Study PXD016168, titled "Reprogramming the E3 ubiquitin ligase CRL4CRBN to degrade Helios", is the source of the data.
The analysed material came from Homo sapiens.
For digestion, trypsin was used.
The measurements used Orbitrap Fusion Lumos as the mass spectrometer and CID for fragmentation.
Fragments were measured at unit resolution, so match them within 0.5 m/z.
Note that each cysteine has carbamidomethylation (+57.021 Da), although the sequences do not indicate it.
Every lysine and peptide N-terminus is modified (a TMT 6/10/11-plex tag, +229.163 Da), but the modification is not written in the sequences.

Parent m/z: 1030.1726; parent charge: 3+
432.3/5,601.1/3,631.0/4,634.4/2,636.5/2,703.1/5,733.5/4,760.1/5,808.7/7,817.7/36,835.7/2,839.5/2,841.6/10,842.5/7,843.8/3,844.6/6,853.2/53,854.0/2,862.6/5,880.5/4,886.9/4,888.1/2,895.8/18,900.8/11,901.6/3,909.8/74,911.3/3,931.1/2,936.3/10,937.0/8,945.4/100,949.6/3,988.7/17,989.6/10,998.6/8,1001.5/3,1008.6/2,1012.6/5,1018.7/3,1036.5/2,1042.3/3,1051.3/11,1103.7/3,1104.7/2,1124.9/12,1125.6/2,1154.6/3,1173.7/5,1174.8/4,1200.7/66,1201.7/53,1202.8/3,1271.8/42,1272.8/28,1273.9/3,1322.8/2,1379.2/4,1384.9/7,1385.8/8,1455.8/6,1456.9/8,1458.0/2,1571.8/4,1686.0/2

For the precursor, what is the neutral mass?
3087.496 Da, which is the difference m/z − 1.00728 multiplied by 3.

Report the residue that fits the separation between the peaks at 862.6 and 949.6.
Gap: 87.0 | Match: serine (S) | Residue mass: 87.0

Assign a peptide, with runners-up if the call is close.
#1 SDTTVESSHSGSNDAIAPDFPAQVLGTR (prob. 0.99)

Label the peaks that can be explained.
945.4 → b17(2+)
909.8 → b16(2+)
1200.7 → y11
853.2 → b15(2+)
1201.7 → y11 isotope
1271.8 → y12
817.7 → b14(2+)
988.7 → y9
1124.9 → b20(2+)
900.8 → b16-H2O(2+)
1051.3 → b19(2+)
936.3 → b17-H2O(2+) or b17-NH3(2+)
841.6 → y8
989.6 → y9 isotope
1384.9 → y13
842.5 → y8 isotope
1455.8 → y14
1173.7 → b9
760.1 → b13(2+)
703.1 → b12(2+)
862.6 → b6
432.3 → b2
631.0 → b10(2+)
733.5 → b5
1174.8 → b9 isotope
949.6 → b7
1103.7 → y10
1008.6 → a8
634.4 → b4
1036.5 → b8
636.5 → y12(2+)

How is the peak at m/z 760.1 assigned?
At m/z 760.1: b13(2+), corresponding to the first 13 residues (SDTTVESSHSGSN), charge 2+.

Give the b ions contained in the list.
b2, b4, b5, b6, b7, b8, b9, b10, b12, b13, b14, b15, b16, b17, b19 and b20.

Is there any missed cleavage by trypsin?
None present.